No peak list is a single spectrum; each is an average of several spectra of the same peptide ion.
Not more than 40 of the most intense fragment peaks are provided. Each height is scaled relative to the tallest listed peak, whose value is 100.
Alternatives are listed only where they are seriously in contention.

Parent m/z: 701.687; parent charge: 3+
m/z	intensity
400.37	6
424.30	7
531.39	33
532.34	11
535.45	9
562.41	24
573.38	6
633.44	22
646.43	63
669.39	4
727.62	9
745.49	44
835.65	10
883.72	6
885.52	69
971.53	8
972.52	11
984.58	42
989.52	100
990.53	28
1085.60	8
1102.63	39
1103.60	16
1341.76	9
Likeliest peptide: QSLLHAHDVLDEVDNNVGK
Reliability: probable
Other candidates: -
Modified residues: none
Elemental formula: C89H143N27O32
Cleavages seen: 6 of 18
Identified fragments: 400.37 y4-NH3, 424.30 b4-H2O, 531.39 y5, 532.34 y5 isotope, 562.41 b5-NH3, 633.44 b6-NH3, 646.43 y6, 727.62 y13++, 745.49 y7, 885.52 b8-NH3, 971.53 y9-H2O, 972.52 y9-NH3, 989.52 y9, 990.53 y9 isotope, 1085.60 y10-NH3, 1102.63 y10, 1103.60 y10 isotope, 1341.76 b12-NH3

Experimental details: The sample under study is from Zea mays. The fragmentation method was HCD. MS2 resolution: low (0.5 m/z tolerance).